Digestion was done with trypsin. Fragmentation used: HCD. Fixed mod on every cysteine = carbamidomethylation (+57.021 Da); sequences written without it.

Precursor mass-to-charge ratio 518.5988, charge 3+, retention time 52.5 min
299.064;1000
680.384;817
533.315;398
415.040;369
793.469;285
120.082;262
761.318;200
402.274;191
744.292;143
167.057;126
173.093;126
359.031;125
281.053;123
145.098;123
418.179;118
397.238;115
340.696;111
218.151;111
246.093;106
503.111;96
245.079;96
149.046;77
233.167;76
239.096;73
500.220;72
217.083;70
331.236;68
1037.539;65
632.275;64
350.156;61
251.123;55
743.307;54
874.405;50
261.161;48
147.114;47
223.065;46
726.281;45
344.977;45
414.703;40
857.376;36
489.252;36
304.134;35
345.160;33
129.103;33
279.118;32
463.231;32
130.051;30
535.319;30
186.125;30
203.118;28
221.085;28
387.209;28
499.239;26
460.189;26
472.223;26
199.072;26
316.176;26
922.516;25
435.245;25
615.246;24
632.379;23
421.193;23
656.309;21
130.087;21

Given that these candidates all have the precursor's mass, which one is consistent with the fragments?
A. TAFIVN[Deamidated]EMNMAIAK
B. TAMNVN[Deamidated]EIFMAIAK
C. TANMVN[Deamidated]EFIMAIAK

TAMNVN[Deamidated]EIFMAIAK, labeled B. Matched b and y ion counts: 6 for A, 17 for B and 13 for C.

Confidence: secure
Ion assignments: 680.384 is y6; 533.315 is y5; 793.469 is y7; 120.082 is F immonium; 761.318 is b7; 402.274 is y4; 744.292 is b7-NH3; 173.093 is b2; 145.098 is a2; 418.179 is b4; 397.238 is y7++; 340.696 is y6++; 218.151 is y2; 246.093 is int(MN); 245.079 is int(N[Deamidated]E); 233.167 is int(IF-CO); 500.220 is b5-NH3; 217.083 is int(N[Deamidated]E-CO); 331.236 is y3; 1037.539 is y9; 632.275 is b6; 350.156 is int(FMA); 251.123 is int(FM-CO); 743.307 is b7-H2O; 874.405 is b8; 261.161 is int(IF); 147.114 is y1; 857.376 is b8-NH3; 304.134 is b3; 345.160 is int(MNV); 129.103 is y1-H2O; 279.118 is int(FM); 387.209 is int(MAIA); 499.239 is b5-H2O; 460.189 is int(MNVN[Deamidated]); 922.516 is y8; 615.246 is b6-NH3; 130.087 is y1-NH3